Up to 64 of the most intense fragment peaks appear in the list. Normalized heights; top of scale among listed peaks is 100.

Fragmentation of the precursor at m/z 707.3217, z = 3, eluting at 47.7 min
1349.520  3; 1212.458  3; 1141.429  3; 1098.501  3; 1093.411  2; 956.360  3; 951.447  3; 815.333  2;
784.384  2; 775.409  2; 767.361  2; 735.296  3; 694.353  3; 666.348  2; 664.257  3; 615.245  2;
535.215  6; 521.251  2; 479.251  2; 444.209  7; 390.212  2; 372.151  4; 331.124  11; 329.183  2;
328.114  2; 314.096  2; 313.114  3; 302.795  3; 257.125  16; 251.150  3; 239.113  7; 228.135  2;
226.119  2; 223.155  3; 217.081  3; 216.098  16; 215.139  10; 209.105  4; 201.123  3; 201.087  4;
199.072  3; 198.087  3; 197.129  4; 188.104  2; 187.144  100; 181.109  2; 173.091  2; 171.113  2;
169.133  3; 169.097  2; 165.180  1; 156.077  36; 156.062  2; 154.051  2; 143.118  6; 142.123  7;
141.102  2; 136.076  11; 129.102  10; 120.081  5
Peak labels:
* 156.08 = y1
* 257.13 = y2
* 372.15 = y3
* 535.22 = y4
* 664.26 = y5
* 735.30 = y6
* 215.14 = b2
* 329.18 = b3
* 239.11 = y2-H2O
* 197.13 = b2-H2O
* 187.14 = a2
* 173.09 = int. AE-CO
* 181.11 = int. HA-CO
* 188.10 = int. NT-CO
* 198.09 = int. NT-H2O
* 199.07 = int. TD-H2O
* 201.09 = int. AE
* 209.11 = int. HA
* 216.10 = int. NT
* 217.08 = int. TD
* 223.16 = int. IH-CO
* 228.14 = int. IN
* 251.15 = int. IH
* 313.11 = int. NTD-H2O
* 331.12 = int. NTD
* 444.21 = int. INTD
* 136.08 = immonium Y
Call: TINTDIIHAGEGYAEYDTH
Confidence: very high
Cleavages seen: 8 of 18; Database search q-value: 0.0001; Neutral mass: 2118.943 Da; Specificity: one end was not made by the enzyme; Order not fixed by the main ion series: T1-I2, T4-Y13

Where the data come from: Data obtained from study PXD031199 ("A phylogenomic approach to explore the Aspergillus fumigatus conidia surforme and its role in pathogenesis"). Recorded for this sample: material: conidial surface peptides (trypsin shaving); medium: potato dextrose agar. The enzyme used for digestion was trypsin. Mass spectrometer: Q Exactive HF.